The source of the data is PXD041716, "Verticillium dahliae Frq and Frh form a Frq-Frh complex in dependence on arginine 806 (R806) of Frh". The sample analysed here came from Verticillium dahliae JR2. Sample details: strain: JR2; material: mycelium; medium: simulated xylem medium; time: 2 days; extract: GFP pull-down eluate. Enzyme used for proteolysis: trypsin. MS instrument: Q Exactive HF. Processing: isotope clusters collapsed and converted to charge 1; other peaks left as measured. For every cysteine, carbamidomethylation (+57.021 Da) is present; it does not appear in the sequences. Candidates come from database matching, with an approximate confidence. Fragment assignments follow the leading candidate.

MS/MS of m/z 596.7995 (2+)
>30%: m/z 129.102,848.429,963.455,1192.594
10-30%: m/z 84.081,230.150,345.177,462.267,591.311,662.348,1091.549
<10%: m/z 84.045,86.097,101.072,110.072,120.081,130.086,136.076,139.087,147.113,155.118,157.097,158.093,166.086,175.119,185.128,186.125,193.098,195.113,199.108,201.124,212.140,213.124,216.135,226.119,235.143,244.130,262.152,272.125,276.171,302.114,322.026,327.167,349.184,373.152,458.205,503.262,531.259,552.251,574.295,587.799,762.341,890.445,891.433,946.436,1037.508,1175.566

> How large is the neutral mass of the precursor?
The expression (m/z − 1.00728) × 2 evaluates to 1191.584 Da.

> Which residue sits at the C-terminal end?
Arginine, symbol R.

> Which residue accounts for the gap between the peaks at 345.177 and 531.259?
That is a gap of 186.082, so it matches tryptophan (W) (residue mass 186.079).

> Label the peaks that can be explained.
84.05  immonium E-H2O
84.08  immonium K-NH3
86.10  immonium L/I
158.09  y1-NH3
175.12  y1
201.12  internal-LS
212.14  b2-H2O
213.12  b2-NH3
216.14  internal-KD-CO
230.15  b2
244.13  internal-KD
262.15  y2
302.11  internal-DW
327.17  b3-H2O
345.18  b3
349.18  y3
373.15  internal-DWA
462.27  y4
503.26  a4
531.26  b4
587.80  prec-H2O++
591.31  y5
662.35  y6
848.43  y7
946.44  y8-NH3
963.46  y8
1091.55  y9
1192.59  prec

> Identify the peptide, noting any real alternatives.
TKDWAELSSR
Probability: 0.99
Alternative assignments: n/a

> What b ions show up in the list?
b2, b3 and b4.

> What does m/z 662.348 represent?
Peak m/z 662.348 -> y6: the last 6 residues (AELSSR), charge 1+.

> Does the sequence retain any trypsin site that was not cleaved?
1, C-terminal to K2.